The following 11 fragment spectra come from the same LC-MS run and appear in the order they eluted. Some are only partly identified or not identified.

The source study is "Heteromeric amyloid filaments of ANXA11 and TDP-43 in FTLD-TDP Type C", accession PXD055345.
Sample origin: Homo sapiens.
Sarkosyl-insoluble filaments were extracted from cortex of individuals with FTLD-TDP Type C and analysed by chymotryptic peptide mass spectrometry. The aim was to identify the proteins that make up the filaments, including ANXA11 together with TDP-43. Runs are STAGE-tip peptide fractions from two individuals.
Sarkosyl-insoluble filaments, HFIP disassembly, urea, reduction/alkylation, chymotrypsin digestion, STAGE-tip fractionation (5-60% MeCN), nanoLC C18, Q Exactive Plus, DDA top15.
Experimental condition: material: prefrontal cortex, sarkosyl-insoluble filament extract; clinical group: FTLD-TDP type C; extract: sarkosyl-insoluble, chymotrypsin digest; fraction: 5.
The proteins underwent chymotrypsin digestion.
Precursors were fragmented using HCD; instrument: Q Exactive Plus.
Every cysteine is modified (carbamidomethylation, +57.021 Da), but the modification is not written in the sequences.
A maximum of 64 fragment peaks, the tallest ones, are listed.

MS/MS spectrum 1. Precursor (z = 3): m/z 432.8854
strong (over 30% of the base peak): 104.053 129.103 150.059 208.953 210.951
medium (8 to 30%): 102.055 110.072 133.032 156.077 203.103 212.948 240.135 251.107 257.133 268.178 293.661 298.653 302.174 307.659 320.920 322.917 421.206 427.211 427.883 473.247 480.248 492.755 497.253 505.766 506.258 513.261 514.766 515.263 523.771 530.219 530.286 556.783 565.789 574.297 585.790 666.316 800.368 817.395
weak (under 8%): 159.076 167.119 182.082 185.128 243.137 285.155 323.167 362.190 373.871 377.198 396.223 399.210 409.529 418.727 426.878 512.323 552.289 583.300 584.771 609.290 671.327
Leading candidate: KRMNTGEKTTM (90%)
Elemental formula: C51H93N17O18S2; Monoisotopic mass: 1295.6326 Da; Bonds covered: 8 of 10
Fragment ions:
- 102.055: imm(E)
- 104.053: imm(M)
- 150.059: y_1
- 251.107: y_2
- 257.133: b_4-NH3^2
- 268.178: b_2-NH3
- 307.659: b_5-NH3^2
- 399.210: b_3-NH3
- 426.878: prec-H2O^3
- 427.211: prec-NH3^3
- 473.247: b_8^2
- 480.248: y_4
- 513.261: b_4-NH3
- 514.766: b_9-H2O^2
- 515.263: b_9-NH3^2
- 523.771: b_9^2
- 530.286: b_4
- 565.789: b_10-NH3^2
- 574.297: b_10^2
- 584.771: y_10^2
- 609.290: y_5
- 666.316: y_6
- 671.327: b_6-NH3
- 800.368: b_7-NH3
- 817.395: b_7

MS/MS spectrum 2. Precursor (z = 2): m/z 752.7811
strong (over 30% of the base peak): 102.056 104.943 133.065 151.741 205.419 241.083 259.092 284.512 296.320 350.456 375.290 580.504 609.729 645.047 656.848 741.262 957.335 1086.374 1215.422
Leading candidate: HESEEESEEEEAA (85%)
Elemental formula: C58H85N15O32; Monoisotopic mass: 1503.5485 Da; Bonds covered: 4 of 12; Organism: Homo sapiens
Fragment ions:
- 102.056: imm(E)
- 741.262: b_6
- 957.335: b_8
- 1086.374: b_9
- 1215.422: b_10

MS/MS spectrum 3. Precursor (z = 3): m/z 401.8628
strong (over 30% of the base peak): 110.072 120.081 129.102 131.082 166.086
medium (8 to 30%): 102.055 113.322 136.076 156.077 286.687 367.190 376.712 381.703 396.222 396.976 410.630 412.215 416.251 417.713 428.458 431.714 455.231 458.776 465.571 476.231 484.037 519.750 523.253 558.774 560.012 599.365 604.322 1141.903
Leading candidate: no confident match

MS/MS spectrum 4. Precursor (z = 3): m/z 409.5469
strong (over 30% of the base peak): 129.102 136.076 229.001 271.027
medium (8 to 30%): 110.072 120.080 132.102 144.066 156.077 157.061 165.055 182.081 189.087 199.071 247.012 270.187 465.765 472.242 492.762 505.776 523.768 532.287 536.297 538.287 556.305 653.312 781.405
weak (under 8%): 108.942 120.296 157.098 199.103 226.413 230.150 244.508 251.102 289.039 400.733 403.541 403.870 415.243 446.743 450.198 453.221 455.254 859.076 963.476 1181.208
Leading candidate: DTTKKDLKDY (99%)
Elemental formula: C53H87N13O20; Monoisotopic mass: 1225.6190 Da; Bonds covered: 8 of 9; Organism: Homo sapiens
Fragment ions:
- 136.076: imm(Y)
- 182.081: y_1
- 189.087: a_2
- 199.071: b_2-H2O
- 403.541: prec-H2O^3
- 403.870: prec-NH3^3
- 446.743: y_7-NH3^2
- 455.254: y_7^2
- 465.765: b_8^2
- 472.242: internal-DLKD
- 505.776: y_8^2
- 538.287: y_4
- 556.305: y_9^2
- 653.312: y_5
- 781.405: y_6

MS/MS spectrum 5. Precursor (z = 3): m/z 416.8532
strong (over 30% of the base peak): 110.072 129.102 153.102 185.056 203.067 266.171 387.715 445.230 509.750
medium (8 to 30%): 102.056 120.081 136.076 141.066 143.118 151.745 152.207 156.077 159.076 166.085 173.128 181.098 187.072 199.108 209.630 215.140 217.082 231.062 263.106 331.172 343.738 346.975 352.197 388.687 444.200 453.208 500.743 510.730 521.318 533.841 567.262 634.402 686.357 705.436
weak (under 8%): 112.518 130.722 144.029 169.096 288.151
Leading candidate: DDEDAGDSRRL (99%)
Elemental formula: C47H77N17O23; Monoisotopic mass: 1247.5378 Da; Bonds covered: 6 of 10; Organism: Homo sapiens
Fragment ions:
- 102.056: imm(E)
- 203.067: a_2
- 231.062: b_2
- 266.171: y_4^2
- 352.197: y_6^2
- 387.715: y_7^2
- 445.230: y_8^2
- 500.743: y_9-H2O^2
- 509.750: y_9^2
- 567.262: y_10^2
- 686.357: y_6-NH3

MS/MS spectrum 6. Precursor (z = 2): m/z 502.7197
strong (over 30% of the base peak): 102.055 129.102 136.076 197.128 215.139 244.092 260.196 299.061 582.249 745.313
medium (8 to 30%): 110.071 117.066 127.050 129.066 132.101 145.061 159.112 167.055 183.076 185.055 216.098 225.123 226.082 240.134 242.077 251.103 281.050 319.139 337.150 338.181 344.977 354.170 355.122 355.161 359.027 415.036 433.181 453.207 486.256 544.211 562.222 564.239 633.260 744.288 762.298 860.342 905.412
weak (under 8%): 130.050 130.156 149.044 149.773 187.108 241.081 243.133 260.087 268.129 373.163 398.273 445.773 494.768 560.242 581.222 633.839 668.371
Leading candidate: ELEAENYH (85%)
Elemental formula: C43H61N11O17; Monoisotopic mass: 1003.4247 Da; Bonds covered: 5 of 7
Fragment ions:
- 102.055: a_1
- 110.071: imm(H)
- 136.076: imm(Y)
- 215.139: a_2
- 225.123: b_2-H2O
- 243.133: b_2
- 319.139: y_2
- 433.181: y_3
- 544.211: y_4-H2O
- 562.222: y_4
- 633.260: y_5
- 744.288: y_6-H2O
- 762.298: y_6
Likely co-fragmented peptide: GSDYEDRY/2 at m/z 502.70, with b_2 145.061, b_3 260.087, y_2 338.181, y_3 453.207, y_4 582.249, y_5 745.313, y_6 860.342

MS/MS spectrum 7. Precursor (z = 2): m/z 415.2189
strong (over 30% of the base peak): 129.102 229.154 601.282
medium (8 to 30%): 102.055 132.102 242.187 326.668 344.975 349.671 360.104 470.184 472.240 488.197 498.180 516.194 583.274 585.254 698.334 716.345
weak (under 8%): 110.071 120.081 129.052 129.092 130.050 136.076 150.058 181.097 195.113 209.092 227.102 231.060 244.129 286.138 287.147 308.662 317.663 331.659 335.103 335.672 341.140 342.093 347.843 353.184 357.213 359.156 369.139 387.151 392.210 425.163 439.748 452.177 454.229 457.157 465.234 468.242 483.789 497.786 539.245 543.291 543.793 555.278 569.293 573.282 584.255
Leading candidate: LKDDEPL (95%)
Elemental formula: C36H60N8O14; Monoisotopic mass: 828.4229 Da; Bonds covered: 6 of 6; Organism: Homo sapiens
Fragment ions:
- 102.055: imm(E)
- 132.102: y_1
- 209.092: internal-EP-H2O
- 227.102: internal-EP
- 229.154: y_2
- 231.060: internal-DD
- 242.187: b_2
- 244.129: internal-KD
- 342.093: internal-DDE-H2O
- 349.671: b_6^2
- 357.213: b_3
- 359.156: internal-KDD
- 360.104: internal-DDE
- 454.229: b_4-H2O
- 457.157: internal-DDEP
- 472.240: b_4
- 488.197: internal-KDDE
- 583.274: b_5-H2O
- 584.255: b_5-NH3
- 601.282: b_5
- 698.334: b_6
- 716.345: y_6

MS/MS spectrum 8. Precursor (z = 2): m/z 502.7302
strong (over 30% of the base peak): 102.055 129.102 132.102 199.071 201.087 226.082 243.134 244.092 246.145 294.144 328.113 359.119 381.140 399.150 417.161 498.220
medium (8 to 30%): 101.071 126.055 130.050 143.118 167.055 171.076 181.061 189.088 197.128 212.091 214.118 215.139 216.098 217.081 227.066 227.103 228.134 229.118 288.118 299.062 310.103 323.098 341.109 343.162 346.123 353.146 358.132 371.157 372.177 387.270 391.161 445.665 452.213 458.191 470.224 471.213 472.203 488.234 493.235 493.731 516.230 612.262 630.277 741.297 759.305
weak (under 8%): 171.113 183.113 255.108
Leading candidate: ESEAVNENL (99%)
Elemental formula: C40H65N11O19; Monoisotopic mass: 1003.4458 Da; Bonds covered: 7 of 8; Organism: Homo sapiens
Fragment ions:
- 102.055: a_1
- 132.102: y_1
- 143.118: internal-AV-CO
- 171.113: internal-AV
- 189.088: a_2
- 199.071: b_2-H2O
- 201.087: internal-EA
- 214.118: internal-VN
- 216.098: internal-NE-CO
- 217.081: b_2
- 226.082: internal-NE-H2O
- 228.134: y_2-H2O
- 229.118: y_2-NH3
- 244.092: internal-NE
- 246.145: y_2
- 288.118: internal-SEA
- 328.113: b_3-H2O
- 343.162: internal-VNE
- 346.123: b_3
- 399.150: b_4-H2O
- 417.161: b_4
- 472.203: y_4-NH3
- 488.234: a_5
- 498.220: b_5-H2O
- 516.230: b_5
- 612.262: b_6-H2O
- 630.277: b_6
- 741.297: b_7-H2O

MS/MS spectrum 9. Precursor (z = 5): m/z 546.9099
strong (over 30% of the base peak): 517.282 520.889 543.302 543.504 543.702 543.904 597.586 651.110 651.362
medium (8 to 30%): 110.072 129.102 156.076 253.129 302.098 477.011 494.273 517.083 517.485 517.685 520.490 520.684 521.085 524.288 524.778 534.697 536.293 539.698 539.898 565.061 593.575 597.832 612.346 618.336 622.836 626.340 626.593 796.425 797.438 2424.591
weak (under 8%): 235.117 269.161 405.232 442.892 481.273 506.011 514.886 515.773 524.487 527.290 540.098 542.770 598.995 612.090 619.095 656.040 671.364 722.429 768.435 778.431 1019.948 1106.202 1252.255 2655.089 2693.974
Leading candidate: unidentified

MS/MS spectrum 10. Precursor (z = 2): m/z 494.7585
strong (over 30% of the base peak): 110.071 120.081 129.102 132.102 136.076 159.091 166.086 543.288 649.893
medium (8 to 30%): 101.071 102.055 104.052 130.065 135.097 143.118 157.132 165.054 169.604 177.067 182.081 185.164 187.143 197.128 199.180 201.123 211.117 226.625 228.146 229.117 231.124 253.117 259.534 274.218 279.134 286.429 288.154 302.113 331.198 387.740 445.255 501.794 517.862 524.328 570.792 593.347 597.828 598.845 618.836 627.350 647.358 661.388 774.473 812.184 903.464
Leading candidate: none found

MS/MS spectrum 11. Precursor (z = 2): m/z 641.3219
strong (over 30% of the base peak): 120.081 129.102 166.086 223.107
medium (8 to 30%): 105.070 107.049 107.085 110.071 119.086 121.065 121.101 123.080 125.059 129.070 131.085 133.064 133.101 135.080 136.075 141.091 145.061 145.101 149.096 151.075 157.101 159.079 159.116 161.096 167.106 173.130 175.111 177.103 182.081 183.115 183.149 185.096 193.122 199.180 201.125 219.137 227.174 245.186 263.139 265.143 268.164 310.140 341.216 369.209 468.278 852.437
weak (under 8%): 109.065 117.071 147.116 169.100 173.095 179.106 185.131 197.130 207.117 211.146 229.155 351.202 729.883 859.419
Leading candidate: TGPLVEDFLSGF (95%)
Elemental formula: C60H88N12O19; Monoisotopic mass: 1280.6289 Da; Bonds covered: 7 of 11; Organism: Homo sapiens
Fragment ions:
- 120.081: imm(F)
- 159.079: b_2
- 166.086: y_1
- 223.107: y_2
- 268.164: internal-GPL
- 310.140: y_3
- 341.216: a_4
- 351.202: b_4-H2O
- 369.209: b_4
- 468.278: b_5
- 859.419: b_8